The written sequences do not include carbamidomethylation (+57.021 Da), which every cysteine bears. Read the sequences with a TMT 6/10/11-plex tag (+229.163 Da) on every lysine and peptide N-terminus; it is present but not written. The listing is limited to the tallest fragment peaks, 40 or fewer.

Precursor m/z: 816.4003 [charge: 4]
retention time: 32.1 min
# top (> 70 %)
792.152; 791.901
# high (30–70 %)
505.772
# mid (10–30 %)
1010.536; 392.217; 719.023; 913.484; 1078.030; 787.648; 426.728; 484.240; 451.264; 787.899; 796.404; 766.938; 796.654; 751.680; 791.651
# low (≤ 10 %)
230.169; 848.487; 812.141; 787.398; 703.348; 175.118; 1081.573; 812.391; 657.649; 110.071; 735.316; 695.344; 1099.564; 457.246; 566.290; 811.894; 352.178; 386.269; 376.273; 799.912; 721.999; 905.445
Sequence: RPNADS[Phospho]DEEEDKGSIAPPIHDIYR
Match probability: 0.99
Elemental formula: C131[13C]8H219N36[15N]2O50P; Intensity explained: 79%; Bonds covered: 11 of 23; From protein: Cleavage stimulation factor subunit 3 (cstf3, F1QIB2); Protein positions: 685-708; Protein's organism: Danio rerio
Ion assignments:
- 792.152: precursor-98^4+ iso1
- 791.901: precursor-98^4+
- 505.772: y8^2+
- 1010.536: y8
- 392.217: b5^2+
- 913.484: y7
- 1078.030: b16-98^2+
- 426.728: b6-98^2+
- 484.240: b7-98^2+
- 451.264: y3
- 751.680: b16^3+
- 230.169: cleaved tag
- 848.487: y13^2+
- 812.141: precursor-17^4+
- 703.348: y5
- 175.118: y1
- 1081.573: y9
- 812.391: precursor-17^4+ iso1
- 110.071: imm. H
- 735.316: b11-98^2+
- 1099.564: y17^2+
- 457.246: y7^2+
- 566.290: y4
- 811.894: precursor-18^4+
- 352.178: y5^2+
- 386.269: b1

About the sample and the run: Sample organism: Danio rerio. Recorded for this sample: material: liver; extract: IMAC phosphopeptide enrichment; tmt mix: wild type and elovl6 knockout livers. The peptides come from proteins digested with trypsin. Measured on Q Exactive Plus (HCD).